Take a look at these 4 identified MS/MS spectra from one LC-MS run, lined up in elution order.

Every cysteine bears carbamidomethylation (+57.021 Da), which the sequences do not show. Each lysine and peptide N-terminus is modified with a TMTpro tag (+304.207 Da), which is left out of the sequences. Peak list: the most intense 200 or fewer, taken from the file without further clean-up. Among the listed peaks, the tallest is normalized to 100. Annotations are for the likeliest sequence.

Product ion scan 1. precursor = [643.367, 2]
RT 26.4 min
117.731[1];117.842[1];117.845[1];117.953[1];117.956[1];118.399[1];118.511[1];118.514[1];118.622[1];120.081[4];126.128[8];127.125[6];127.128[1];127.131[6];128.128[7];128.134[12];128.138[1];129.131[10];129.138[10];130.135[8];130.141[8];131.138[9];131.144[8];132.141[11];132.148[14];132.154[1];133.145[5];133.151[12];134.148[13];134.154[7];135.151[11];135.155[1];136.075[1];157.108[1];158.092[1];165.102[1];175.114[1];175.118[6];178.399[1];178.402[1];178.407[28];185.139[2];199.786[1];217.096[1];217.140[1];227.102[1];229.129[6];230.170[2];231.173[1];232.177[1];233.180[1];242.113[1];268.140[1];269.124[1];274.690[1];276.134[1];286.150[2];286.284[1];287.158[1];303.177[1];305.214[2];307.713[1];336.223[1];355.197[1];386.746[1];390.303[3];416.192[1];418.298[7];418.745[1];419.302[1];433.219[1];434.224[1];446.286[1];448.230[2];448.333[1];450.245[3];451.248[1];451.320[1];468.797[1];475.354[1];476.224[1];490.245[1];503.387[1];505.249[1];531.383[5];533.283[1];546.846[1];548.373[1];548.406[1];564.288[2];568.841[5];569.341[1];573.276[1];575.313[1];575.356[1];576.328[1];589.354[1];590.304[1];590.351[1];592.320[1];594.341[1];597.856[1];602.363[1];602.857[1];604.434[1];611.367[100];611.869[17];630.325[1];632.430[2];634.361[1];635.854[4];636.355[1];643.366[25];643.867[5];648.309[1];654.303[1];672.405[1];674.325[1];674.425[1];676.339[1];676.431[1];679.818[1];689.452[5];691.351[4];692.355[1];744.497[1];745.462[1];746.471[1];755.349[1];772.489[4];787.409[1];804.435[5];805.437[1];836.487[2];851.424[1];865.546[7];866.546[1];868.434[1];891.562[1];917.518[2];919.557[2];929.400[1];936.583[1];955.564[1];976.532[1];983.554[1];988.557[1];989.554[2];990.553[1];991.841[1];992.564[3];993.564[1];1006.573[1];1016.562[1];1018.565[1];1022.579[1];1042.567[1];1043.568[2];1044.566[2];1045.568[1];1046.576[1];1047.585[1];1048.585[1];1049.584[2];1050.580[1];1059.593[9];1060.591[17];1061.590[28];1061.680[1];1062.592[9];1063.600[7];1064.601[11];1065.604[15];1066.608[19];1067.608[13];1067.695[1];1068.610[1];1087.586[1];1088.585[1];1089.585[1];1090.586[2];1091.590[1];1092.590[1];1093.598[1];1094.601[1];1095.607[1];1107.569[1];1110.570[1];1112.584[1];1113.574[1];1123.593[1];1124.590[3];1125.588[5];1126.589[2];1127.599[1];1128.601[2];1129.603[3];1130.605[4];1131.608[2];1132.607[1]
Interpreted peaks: 120.081 -> F immonium; 126.128 -> tag reporter; 127.125 -> tag reporter; 127.128 -> tag reporter; 127.131 -> tag reporter; 128.128 -> tag reporter; 128.134 -> tag reporter; 128.138 -> tag reporter; 129.131 -> tag reporter; 129.138 -> tag reporter; 130.135 -> tag reporter; 130.141 -> tag reporter; 131.138 -> tag reporter; 131.144 -> tag reporter; 132.141 -> tag reporter; 132.148 -> tag reporter; 132.154 -> tag reporter; 133.145 -> tag reporter; 133.151 -> tag reporter; 134.148 -> tag reporter; 134.154 -> tag reporter; 135.151 -> tag reporter; 135.155 -> tag reporter; 157.108 -> y1-H2O; 158.092 -> y1-NH3; 175.118 -> y1; 286.150 -> y2-NH3; 303.177 -> y2; 305.214 -> whole tag; 390.303 -> a1; 418.298 -> b1; 419.302 -> b1 iso1; 433.219 -> y3-NH3; 434.224 -> y3-NH3 iso1; 450.245 -> y3; 451.248 -> y3 iso1; 503.387 -> a2; 531.383 -> b2; 533.283 -> y4-CH4SO; 590.304 -> y5-CH4SO; 604.434 -> a3; 611.367 -> prec-CH4SO++; 611.869 -> prec-CH4SO++ iso1; 632.430 -> b3; 634.361 -> prec-H2O++; 643.366 -> prec++; 643.867 -> prec++ iso1; 654.303 -> y5; 689.452 -> b4; 691.351 -> y6-CH4SO; 692.355 -> y6-CH4SO iso1; 755.349 -> y6; 772.489 -> b5-CH4SO; 804.435 -> y7-CH4SO; 805.437 -> y7-CH4SO iso1; 836.487 -> b5; 868.434 -> y7; 919.557 -> b6-CH4SO; 955.564 -> a6; 983.554 -> b6; 1093.598 -> b7-H2O; 1094.601 -> b7-H2O iso1; 1095.607 -> b7-H2O iso2
Proposed sequence: LITGM[+15.9949]FQR (90%)
Intensity explained: 57%
Source protein: Elongation factor 1-gamma (EEF1G, P26641)

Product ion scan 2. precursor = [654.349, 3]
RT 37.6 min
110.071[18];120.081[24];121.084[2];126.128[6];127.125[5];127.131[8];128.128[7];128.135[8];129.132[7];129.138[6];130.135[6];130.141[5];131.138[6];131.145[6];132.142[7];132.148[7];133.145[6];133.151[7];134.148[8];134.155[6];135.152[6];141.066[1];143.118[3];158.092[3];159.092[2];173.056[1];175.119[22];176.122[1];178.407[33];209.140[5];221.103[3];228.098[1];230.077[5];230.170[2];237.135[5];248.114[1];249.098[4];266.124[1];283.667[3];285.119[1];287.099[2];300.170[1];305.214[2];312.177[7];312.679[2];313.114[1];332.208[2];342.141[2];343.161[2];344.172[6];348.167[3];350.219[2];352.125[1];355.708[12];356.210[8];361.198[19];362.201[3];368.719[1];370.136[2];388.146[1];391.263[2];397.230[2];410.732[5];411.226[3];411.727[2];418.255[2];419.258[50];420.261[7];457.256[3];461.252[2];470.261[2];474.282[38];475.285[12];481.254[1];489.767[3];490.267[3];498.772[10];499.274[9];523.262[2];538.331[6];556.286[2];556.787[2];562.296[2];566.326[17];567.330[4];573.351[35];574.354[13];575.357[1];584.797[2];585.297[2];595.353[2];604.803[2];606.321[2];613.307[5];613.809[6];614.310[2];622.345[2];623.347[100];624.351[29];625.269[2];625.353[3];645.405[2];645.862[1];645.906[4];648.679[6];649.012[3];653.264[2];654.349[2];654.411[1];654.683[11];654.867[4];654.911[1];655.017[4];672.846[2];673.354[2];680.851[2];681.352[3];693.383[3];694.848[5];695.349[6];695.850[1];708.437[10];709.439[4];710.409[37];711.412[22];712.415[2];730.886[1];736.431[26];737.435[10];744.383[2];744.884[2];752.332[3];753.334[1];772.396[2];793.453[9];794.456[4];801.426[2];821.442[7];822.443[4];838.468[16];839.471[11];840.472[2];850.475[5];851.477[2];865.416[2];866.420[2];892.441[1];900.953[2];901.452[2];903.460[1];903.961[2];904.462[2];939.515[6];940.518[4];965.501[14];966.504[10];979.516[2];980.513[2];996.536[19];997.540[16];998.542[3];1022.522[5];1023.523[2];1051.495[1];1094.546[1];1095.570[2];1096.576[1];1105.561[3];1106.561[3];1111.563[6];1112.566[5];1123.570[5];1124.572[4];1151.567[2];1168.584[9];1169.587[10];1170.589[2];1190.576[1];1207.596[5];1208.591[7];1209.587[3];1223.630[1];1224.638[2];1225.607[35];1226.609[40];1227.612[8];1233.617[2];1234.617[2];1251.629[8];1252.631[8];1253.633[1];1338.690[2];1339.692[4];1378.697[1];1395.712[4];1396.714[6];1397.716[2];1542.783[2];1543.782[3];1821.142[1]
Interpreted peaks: 110.071 -> H immonium; 120.081 -> F immonium; 121.084 -> F immonium iso1; 126.128 -> tag reporter; 127.125 -> tag reporter; 127.131 -> tag reporter; 128.128 -> tag reporter; 128.135 -> tag reporter; 129.132 -> tag reporter; 129.138 -> tag reporter; 130.135 -> tag reporter; 130.141 -> tag reporter; 131.138 -> tag reporter; 131.145 -> tag reporter; 132.142 -> tag reporter; 132.148 -> tag reporter; 133.145 -> tag reporter; 133.151 -> tag reporter; 134.148 -> tag reporter; 134.155 -> tag reporter; 135.152 -> tag reporter; 158.092 -> y1-NH3; 159.092 -> W immonium; 173.056 -> int. GD; 175.119 -> y1; 176.122 -> y1 iso1; 209.140 -> int. HV-CO; 230.077 -> int. GGD; 237.135 -> int. HV; 266.124 -> int. QH; 287.099 -> int. GGDG; 300.170 -> int. LW; 305.214 -> whole tag; 343.161 -> int. IGGD; 344.172 -> y2-NH3; 350.219 -> int. HVL; 355.708 -> y5++; 356.210 -> y5++ iso1; 361.198 -> y2; 362.201 -> y2 iso1; 391.263 -> a1; 411.226 -> y6-NH3++; 411.727 -> y6-NH3++ iso1; 419.258 -> b1; 420.261 -> b1 iso1; 457.256 -> y3-NH3; 461.252 -> y7-H2O++; 470.261 -> y7++; 474.282 -> y3; 475.285 -> y3 iso1; 489.767 -> y8-H2O++; 490.267 -> y8-H2O++ iso1; 498.772 -> y8++; 499.274 -> y8++ iso1; 538.331 -> a2; 556.286 -> y9++; 556.787 -> y9++ iso1; 566.326 -> b2; 567.330 -> b2 iso1; 573.351 -> y4; 574.354 -> y4 iso1; 575.357 -> y4 iso2; 584.797 -> y10++; 585.297 -> y10++ iso1; 595.353 -> a3; 606.321 -> b3-NH3; 613.307 -> y11++; 613.809 -> y11++ iso1; 614.310 -> y11++ iso2; 623.347 -> b3; 624.351 -> b3 iso1; 625.353 -> b3 iso2; 648.679 -> prec-NH3+++; 649.012 -> prec-NH3+++ iso1; 654.349 -> prec+++; 693.383 -> y5-NH3; 694.848 -> b11++; 695.349 -> b11++ iso1; 695.850 -> b11++ iso2; 708.437 -> a4; 709.439 -> a4 iso1; 710.409 -> y5; 711.412 -> y5 iso1; 712.415 -> y5 iso2; 736.431 -> b4; 737.435 -> b4 iso1; 744.383 -> b12++; 744.884 -> b12++ iso1; 793.453 -> b5; 794.456 -> b5 iso1; 821.442 -> y6-NH3; 822.443 -> y6-NH3 iso1; 838.468 -> y6; 839.471 -> y6 iso1; 840.472 -> y6 iso2; 850.475 -> b6; 851.477 -> b6 iso1; 939.515 -> y7; 940.518 -> y7 iso1; 965.501 -> b7; 966.504 -> b7 iso1; 979.516 -> y8-NH3; 980.513 -> y8-NH3 iso1; 996.536 -> y8; 997.540 -> y8 iso1; 998.542 -> y8 iso2; 1022.522 -> b8; 1023.523 -> b8 iso1; 1094.546 -> y9-NH3; 1095.570 -> a9; 1096.576 -> a9 iso1; 1105.561 -> b9-H2O; 1106.561 -> b9-H2O iso1; 1111.563 -> y9; 1112.566 -> y9 iso1; 1123.570 -> b9; 1124.572 -> b9 iso1; 1151.567 -> y10-NH3; 1168.584 -> y10; 1169.587 -> y10 iso1; 1170.589 -> y10 iso2; 1207.596 -> y11-H2O; 1208.591 -> y11-NH3; 1209.587 -> y11-NH3 iso1; 1223.630 -> a10; 1224.638 -> a10 iso1; 1225.607 -> y11; 1226.609 -> y11 iso1; 1227.612 -> y11 iso2; 1233.617 -> b10-H2O; 1234.617 -> b10-H2O iso1; 1251.629 -> b10; 1252.631 -> b10 iso1; 1253.633 -> b10 iso2; 1338.690 -> y12; 1378.697 -> y13-NH3; 1395.712 -> y13; 1396.714 -> y13 iso1; 1397.716 -> y13 iso2; 1542.783 -> y14; 1543.782 -> y14 iso1
Proposed sequence: NFGIGGDGTQHVLWR (99%)
Intensity explained: 87%
Source protein: Platelet-activating factor acetylhydrolase IB subunit alpha1 (PAFAH1B3, Q15102)

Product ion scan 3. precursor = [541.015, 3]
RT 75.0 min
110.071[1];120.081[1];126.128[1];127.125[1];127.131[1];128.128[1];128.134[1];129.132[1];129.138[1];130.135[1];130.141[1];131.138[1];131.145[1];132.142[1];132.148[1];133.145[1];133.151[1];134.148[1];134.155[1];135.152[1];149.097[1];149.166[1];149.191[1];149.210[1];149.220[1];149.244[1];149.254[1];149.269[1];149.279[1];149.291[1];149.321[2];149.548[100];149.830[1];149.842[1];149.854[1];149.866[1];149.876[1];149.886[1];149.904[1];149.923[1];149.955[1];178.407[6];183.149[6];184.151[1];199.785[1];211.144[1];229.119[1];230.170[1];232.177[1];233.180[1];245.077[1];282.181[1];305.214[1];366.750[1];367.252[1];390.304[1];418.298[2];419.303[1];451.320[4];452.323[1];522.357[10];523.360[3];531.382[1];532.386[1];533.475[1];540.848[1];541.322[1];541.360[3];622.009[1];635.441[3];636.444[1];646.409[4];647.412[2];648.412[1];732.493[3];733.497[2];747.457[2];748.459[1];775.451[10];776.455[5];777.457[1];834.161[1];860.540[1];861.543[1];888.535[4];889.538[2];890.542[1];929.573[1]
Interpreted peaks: 126.128 -> tag reporter; 127.125 -> tag reporter; 127.131 -> tag reporter; 128.128 -> tag reporter; 128.134 -> tag reporter; 129.132 -> tag reporter; 129.138 -> tag reporter; 130.135 -> tag reporter; 130.141 -> tag reporter; 131.138 -> tag reporter; 131.145 -> tag reporter; 132.142 -> tag reporter; 132.148 -> tag reporter; 133.145 -> tag reporter; 133.151 -> tag reporter; 134.148 -> tag reporter; 134.155 -> tag reporter; 135.152 -> tag reporter; 282.181 -> int. PIA; 305.214 -> whole tag; 366.750 -> y4++; 367.252 -> y4++ iso1; 390.304 -> a1; 418.298 -> b1; 419.303 -> b1 iso1; 451.320 -> y1; 452.323 -> y1 iso1; 522.357 -> y2; 523.360 -> y2 iso1; 531.382 -> b2; 532.386 -> b2 iso1; 635.441 -> y3; 636.444 -> y3 iso1; 646.409 -> b3; 647.412 -> b3 iso1; 648.412 -> b3 iso2; 732.493 -> y4; 733.497 -> y4 iso1; 747.457 -> a4; 748.459 -> a4 iso1; 775.451 -> b4; 776.455 -> b4 iso1; 777.457 -> b4 iso2; 860.540 -> a5; 861.543 -> a5 iso1; 888.535 -> b5; 889.538 -> b5 iso1; 890.542 -> b5 iso2
Proposed sequence: LLDELPIAK via the M+1 peak (99%)
Intensity explained: 40%
Source protein: Ankyrin repeat and SOCS box protein 7 (ASB7, Q9H672)

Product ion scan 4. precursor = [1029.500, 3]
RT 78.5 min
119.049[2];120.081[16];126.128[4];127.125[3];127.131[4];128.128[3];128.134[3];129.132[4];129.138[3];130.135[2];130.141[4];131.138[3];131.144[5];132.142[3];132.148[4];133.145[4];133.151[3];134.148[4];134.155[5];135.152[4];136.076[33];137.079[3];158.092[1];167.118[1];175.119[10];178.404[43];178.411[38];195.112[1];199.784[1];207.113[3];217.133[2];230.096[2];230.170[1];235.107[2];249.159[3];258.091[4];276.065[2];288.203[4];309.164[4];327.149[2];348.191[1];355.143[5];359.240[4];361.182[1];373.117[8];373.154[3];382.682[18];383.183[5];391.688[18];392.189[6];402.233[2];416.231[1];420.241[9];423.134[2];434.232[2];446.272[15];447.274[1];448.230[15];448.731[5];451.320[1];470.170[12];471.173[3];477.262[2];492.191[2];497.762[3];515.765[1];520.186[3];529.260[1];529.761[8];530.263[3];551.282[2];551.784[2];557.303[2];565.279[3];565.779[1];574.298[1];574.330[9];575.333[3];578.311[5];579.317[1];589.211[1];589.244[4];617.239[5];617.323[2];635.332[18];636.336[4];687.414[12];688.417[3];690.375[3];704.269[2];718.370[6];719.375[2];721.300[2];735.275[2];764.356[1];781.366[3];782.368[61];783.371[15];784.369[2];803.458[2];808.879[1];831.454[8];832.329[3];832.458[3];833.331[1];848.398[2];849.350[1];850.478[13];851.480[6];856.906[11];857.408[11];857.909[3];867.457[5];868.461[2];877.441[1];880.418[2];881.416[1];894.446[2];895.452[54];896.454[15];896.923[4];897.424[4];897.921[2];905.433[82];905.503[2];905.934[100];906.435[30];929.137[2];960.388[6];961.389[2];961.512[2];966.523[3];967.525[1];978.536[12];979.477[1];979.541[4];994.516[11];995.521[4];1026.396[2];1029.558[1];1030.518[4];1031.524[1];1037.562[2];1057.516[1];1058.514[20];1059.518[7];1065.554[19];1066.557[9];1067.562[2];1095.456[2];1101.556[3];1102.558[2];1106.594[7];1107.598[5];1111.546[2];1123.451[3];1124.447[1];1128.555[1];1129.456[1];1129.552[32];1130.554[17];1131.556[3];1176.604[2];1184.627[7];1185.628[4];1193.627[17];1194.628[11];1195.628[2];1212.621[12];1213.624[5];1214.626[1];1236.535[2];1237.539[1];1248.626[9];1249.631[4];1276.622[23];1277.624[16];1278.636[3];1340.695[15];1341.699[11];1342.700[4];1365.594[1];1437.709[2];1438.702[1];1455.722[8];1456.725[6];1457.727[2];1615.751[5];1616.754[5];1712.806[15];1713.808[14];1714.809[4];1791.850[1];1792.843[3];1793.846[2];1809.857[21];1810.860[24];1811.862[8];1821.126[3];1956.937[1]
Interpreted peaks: 120.081 -> F immonium; 126.128 -> tag reporter; 127.125 -> tag reporter; 127.131 -> tag reporter; 128.128 -> tag reporter; 128.134 -> tag reporter; 129.132 -> tag reporter; 129.138 -> tag reporter; 130.135 -> tag reporter; 130.141 -> tag reporter; 131.138 -> tag reporter; 131.144 -> tag reporter; 132.142 -> tag reporter; 132.148 -> tag reporter; 133.145 -> tag reporter; 133.151 -> tag reporter; 134.148 -> tag reporter; 134.155 -> tag reporter; 135.152 -> tag reporter; 136.076 -> Y immonium; 137.079 -> Y immonium iso1; 158.092 -> y1-NH3; 167.118 -> int. PP-CO; 175.119 -> y1; 195.112 -> int. PP; 207.113 -> int. YA-CO; 230.096 -> int. PC-CO; 235.107 -> int. YA; 258.091 -> int. PC; 276.065 -> int. CD; 288.203 -> y2; 348.191 -> int. LYA; 355.143 -> int. PPC; 359.240 -> y3; 373.117 -> int. PCD; 420.241 -> b1; 423.134 -> int. CDF; 446.272 -> y4; 447.274 -> y4 iso1; 470.170 -> int. PPCD; 471.173 -> int. PPCD iso1; 477.262 -> b2; 520.186 -> int. PCDF; 557.303 -> y5-NH3; 574.330 -> y5; 575.333 -> y5 iso1; 578.311 -> b3; 579.317 -> b3 iso1; 617.239 -> int. PPCDF; 617.323 -> b4-H2O; 635.332 -> b4; 636.336 -> b4 iso1; 687.414 -> y6; 688.417 -> y6 iso1; 704.269 -> int. PPCDFS; 718.370 -> b5-CH4SO; 719.375 -> b5-CH4SO iso1; 735.275 -> int. PCDFSQ; 764.356 -> b5-H2O; 782.368 -> b5; 783.371 -> b5 iso1; 784.369 -> b5 iso2; 831.454 -> b6-CH4SO; 832.458 -> b6-CH4SO iso1; 848.398 -> y14-NH3++; 850.478 -> y7; 851.480 -> y7 iso1; 856.906 -> y14++; 857.408 -> y14++ iso1; 857.909 -> y14++ iso2; 867.457 -> a6; 868.461 -> a6 iso1; 877.441 -> b6-H2O; 895.452 -> b6; 896.454 -> b6 iso1; 896.923 -> y15-NH3++; 897.424 -> y15-NH3++ iso1; 897.921 -> y15-NH3++ iso2; 905.433 -> y15++; 905.934 -> y15++ iso1; 906.435 -> y15++ iso2; 961.512 -> y8-NH3; 978.536 -> y8; 979.541 -> y8 iso1; 994.516 -> b7-CH4SO; 995.521 -> b7-CH4SO iso1; 1030.518 -> a7; 1031.524 -> a7 iso1; 1058.514 -> b7; 1059.518 -> b7 iso1; 1065.554 -> b8-CH4SO; 1066.557 -> b8-CH4SO iso1; 1067.562 -> b8-CH4SO iso2; 1101.556 -> a8; 1102.558 -> a8 iso1; 1106.594 -> y9; 1107.598 -> y9 iso1; 1111.546 -> b8-H2O; 1129.552 -> b8; 1130.554 -> b8 iso1; 1131.556 -> b8 iso2; 1176.604 -> y10-NH3; 1193.627 -> y10; 1194.628 -> y10 iso1; 1195.628 -> y10 iso2; 1212.621 -> b9-CH4SO; 1213.624 -> b9-CH4SO iso1; 1214.626 -> b9-CH4SO iso2; 1248.626 -> a9; 1249.631 -> a9 iso1; 1276.622 -> b9; 1277.624 -> b9 iso1; 1278.636 -> b9 iso2; 1340.695 -> y11; 1341.699 -> y11 iso1; 1342.700 -> y11 iso2; 1437.709 -> y12-H2O; 1438.702 -> y12-H2O iso1; 1455.722 -> y12; 1456.725 -> y12 iso1; 1457.727 -> y12 iso2; 1615.751 -> y13; 1616.754 -> y13 iso1; 1712.806 -> y14; 1713.808 -> y14 iso1; 1714.809 -> y14 iso2; 1791.850 -> y15-H2O; 1792.843 -> y15-NH3; 1793.846 -> y15-NH3 iso1; 1809.857 -> y15; 1810.860 -> y15 iso1; 1811.862 -> y15 iso2; 1956.937 -> y16
Proposed sequence: DGTGM[+15.9949]LYAFPPCDFSQQYLQSALR via the M+1 peak (99%)
Intensity explained: 80%
Source protein: Putative RNA-binding protein 15B (RBM15B, Q8NDT2)

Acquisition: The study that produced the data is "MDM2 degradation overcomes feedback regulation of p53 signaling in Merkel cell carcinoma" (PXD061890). Source species: Homo sapiens. For digestion, trypsin was used. Fragment spectra were generated by HCD and measured on Orbitrap Fusion Lumos.